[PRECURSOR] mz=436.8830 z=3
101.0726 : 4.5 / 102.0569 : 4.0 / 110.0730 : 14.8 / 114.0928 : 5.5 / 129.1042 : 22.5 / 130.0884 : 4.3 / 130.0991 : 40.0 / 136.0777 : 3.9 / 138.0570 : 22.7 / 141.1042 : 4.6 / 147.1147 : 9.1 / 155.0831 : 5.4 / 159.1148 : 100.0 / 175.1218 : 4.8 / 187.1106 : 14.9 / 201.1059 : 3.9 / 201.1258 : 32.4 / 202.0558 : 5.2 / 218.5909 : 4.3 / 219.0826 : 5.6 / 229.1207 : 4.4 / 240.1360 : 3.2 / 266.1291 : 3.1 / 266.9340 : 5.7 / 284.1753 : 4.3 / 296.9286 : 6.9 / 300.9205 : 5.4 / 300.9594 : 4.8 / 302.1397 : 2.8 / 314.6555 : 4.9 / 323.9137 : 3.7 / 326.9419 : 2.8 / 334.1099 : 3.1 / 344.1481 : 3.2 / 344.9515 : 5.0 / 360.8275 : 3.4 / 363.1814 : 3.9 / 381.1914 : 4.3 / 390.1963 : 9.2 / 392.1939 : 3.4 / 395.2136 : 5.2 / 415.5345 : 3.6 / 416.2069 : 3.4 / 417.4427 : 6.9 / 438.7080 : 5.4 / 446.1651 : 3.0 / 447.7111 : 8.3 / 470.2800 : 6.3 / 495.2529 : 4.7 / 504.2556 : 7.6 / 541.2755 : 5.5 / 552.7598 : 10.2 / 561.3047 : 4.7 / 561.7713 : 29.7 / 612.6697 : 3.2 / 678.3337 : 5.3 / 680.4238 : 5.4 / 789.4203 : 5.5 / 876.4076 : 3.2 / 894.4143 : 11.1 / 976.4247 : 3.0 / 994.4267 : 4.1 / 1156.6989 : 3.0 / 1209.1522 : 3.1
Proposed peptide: SVDIDTHQEHK (prob. 99%)
Theoretical neutral mass: 1307.6106 Da
Bond coverage: 8 of 10
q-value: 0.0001
Order not fixed by the main ion series: S1-V2, Q8-E9
Assigned peaks:
101.0726 : 4.5 <imm Q> / 102.0569 : 4.0 <imm E> / 110.0730 : 14.8 <imm H> / 114.0928 : 5.5 <none> / 129.1042 : 22.5 <y1-H2O> / 130.0884 : 4.3 <y1-NH3> / 130.0991 : 40.0 <none> / 136.0777 : 3.9 <none> / 138.0570 : 22.7 <none> / 141.1042 : 4.6 <none> / 147.1147 : 9.1 <y1> / 155.0831 : 5.4 <none> / 159.1148 : 100.0 <a2> / 175.1218 : 4.8 <none> / 187.1106 : 14.9 <b2> / 201.1059 : 3.9 <none> / 201.1258 : 32.4 <DI-CO internal> / 202.0558 : 5.2 <none> / 218.5909 : 4.3 <none> / 219.0826 : 5.6 <none> / 229.1207 : 4.4 <DI internal> / 240.1360 : 3.2 <none> / 266.1291 : 3.1 <HQ internal> / 266.9340 : 5.7 <none> / 284.1753 : 4.3 <y2> / 296.9286 : 6.9 <none> / 300.9205 : 5.4 <none> / 300.9594 : 4.8 <none> / 302.1397 : 2.8 <b3> / 314.6555 : 4.9 <none> / 323.9137 : 3.7 <none> / 326.9419 : 2.8 <none> / 334.1099 : 3.1 <none> / 344.1481 : 3.2 <DID internal> / 344.9515 : 5.0 <none> / 360.8275 : 3.4 <none> / 363.1814 : 3.9 <none> / 381.1914 : 4.3 <y6-H2O^2> / 390.1963 : 9.2 <y6^2> / 392.1939 : 3.4 <none> / 395.2136 : 5.2 <y3-H2O> / 415.5345 : 3.6 <none> / 416.2069 : 3.4 <none> / 417.4427 : 6.9 <none> / 438.7080 : 5.4 <y7-H2O^2> / 446.1651 : 3.0 <none> / 447.7111 : 8.3 <y7^2> / 470.2800 : 6.3 <none> / 495.2529 : 4.7 <y8-H2O^2> / 504.2556 : 7.6 <y8^2> / 541.2755 : 5.5 <y4> / 552.7598 : 10.2 <y9-H2O^2> / 561.3047 : 4.7 <none> / 561.7713 : 29.7 <y9^2> / 612.6697 : 3.2 <none> / 678.3337 : 5.3 <y5> / 680.4238 : 5.4 <none> / 789.4203 : 5.5 <none> / 876.4076 : 3.2 <y7-H2O> / 894.4143 : 11.1 <y7> / 976.4247 : 3.0 <none> / 994.4267 : 4.1 <none> / 1156.6989 : 3.0 <none> / 1209.1522 : 3.1 <none>

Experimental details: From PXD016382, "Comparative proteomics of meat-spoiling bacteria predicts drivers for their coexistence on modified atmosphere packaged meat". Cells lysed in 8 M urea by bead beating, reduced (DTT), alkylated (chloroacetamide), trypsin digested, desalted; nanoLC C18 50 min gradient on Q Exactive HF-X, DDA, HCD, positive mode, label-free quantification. Sample details: material: bacterial cells; medium: meat simulation medium; time: exponential growth phase. The digest was prepared with trypsin. Acquisition: HCD on Q Exactive HF-X.